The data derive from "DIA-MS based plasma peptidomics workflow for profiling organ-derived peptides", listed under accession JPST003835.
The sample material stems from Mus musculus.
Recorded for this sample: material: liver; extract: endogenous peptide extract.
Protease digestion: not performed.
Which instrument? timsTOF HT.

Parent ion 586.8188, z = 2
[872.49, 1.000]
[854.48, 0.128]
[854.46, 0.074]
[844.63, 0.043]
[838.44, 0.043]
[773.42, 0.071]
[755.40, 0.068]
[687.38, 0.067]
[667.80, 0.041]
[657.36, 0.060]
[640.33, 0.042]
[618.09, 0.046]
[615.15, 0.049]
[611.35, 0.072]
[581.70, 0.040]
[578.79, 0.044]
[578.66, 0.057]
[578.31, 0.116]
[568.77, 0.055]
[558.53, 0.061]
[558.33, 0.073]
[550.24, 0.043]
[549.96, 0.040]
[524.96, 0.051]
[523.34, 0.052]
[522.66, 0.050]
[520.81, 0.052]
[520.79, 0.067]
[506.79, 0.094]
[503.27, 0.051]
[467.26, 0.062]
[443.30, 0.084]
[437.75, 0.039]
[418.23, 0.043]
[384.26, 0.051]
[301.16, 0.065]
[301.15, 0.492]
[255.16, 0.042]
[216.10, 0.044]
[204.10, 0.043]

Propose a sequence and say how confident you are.
SKKVDQSVPAN (firm, 99%)

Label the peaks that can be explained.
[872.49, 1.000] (b8)
[854.48, 0.128] (b8-H2O)
[854.46, 0.074] (?)
[844.63, 0.043] (?)
[838.44, 0.043] (?)
[773.42, 0.071] (b7)
[755.40, 0.068] (?)
[687.38, 0.067] (?)
[667.80, 0.041] (?)
[657.36, 0.060] (?)
[640.33, 0.042] (?)
[618.09, 0.046] (?)
[615.15, 0.049] (?)
[611.35, 0.072] (?)
[581.70, 0.040] (?)
[578.79, 0.044] (?)
[578.66, 0.057] (?)
[578.31, 0.116] (precursor-NH3++)
[568.77, 0.055] (?)
[558.53, 0.061] (?)
[558.33, 0.073] (b5)
[550.24, 0.043] (?)
[549.96, 0.040] (?)
[524.96, 0.051] (?)
[523.34, 0.052] (?)
[522.66, 0.050] (?)
[520.81, 0.052] (?)
[520.79, 0.067] (b10++)
[506.79, 0.094] (?)
[503.27, 0.051] (?)
[467.26, 0.062] (?)
[443.30, 0.084] (b4)
[437.75, 0.039] (?)
[418.23, 0.043] (?)
[384.26, 0.051] (?)
[301.16, 0.065] (?)
[301.15, 0.492] (y3)
[255.16, 0.042] (?)
[216.10, 0.044] (?)
[204.10, 0.043] (?)

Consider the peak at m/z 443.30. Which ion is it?
The peak at m/z 443.30 is assigned to b4, which represents the first 4 residues (SKKV), charge 1+.

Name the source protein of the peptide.
Small ribosomal subunit protein mS31 (Mrps31, Q61733), residues 57 to 67.